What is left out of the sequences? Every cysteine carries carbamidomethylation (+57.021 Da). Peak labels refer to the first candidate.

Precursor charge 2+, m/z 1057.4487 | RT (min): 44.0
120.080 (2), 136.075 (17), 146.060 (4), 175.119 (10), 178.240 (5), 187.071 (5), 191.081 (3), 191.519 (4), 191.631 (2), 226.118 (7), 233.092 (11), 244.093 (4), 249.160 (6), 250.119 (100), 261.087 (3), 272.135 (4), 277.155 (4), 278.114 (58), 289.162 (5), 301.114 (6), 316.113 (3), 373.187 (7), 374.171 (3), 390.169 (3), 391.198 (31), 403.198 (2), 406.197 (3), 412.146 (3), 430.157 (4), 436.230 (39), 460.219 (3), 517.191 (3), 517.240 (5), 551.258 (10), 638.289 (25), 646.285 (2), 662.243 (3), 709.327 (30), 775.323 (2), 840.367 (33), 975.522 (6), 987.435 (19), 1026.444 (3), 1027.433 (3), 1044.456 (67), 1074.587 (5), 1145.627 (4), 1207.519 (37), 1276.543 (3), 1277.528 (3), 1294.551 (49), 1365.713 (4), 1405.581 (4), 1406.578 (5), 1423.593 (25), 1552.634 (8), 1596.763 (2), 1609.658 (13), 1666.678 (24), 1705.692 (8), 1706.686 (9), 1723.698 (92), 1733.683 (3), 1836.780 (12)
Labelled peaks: 175.119 [y1+] | 289.162 [y2+] | 436.230 [y3+] | 551.258 [y4+] | 638.289 [y5+] | 709.327 [y6+] | 840.367 [y7+] | 987.435 [y8+] | 1044.456 [y9+] | 1207.519 [y10+] | 1294.551 [y11+] | 1423.593 [y12+] | 1552.634 [y13+] | 1609.658 [y14+] | 1666.678 [y15+] | 1723.698 [y16+] | 1836.780 [y17+] | 278.114 [b2+] | 391.198 [b3+] | 1405.581 [b13+] | 272.135 [y2-NH3+] | 1026.444 [y9-H2O+] | 1027.433 [y9-NH3+] | 1276.543 [y11-H2O+] | 1277.528 [y11-NH3+] | 1406.578 [y12-NH3+] | 1705.692 [y16-H2O+] | 1706.686 [y16-NH3+] | 261.087 [b2-NH3+] | 373.187 [b3-H2O+] | 374.171 [b3-NH3+] | 250.119 [a2+] | 187.071 [GE internal] | 244.093 [GGE internal] | 249.160 [YI-CO internal] | 277.155 [YI internal] | 301.114 [GGGE internal] | 316.113 [GEE internal] | 120.080 [immonium F] | 136.075 [immonium Y]
Assignment: NYIGGGEESYGFMASDFNR (very high, 99%)
Formula: C92H128N24O32S; Calculated monoisotopic mass: 2112.8847 Da; Intensity explained: 90%; Residues the ladder does not order: N1-Y2

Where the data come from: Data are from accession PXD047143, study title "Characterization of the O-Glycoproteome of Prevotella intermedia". The sample comes from Prevotella intermedia ATCC 25611 = DSM 20706. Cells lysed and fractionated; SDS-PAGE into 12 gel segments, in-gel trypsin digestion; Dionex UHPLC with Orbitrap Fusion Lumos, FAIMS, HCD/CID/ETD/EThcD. The sample: strain: ATCC 25611. Proteins were cut into peptides with trypsin. The peptide ions were fragmented by HCD; the mass spectrometer was Orbitrap Fusion Lumos.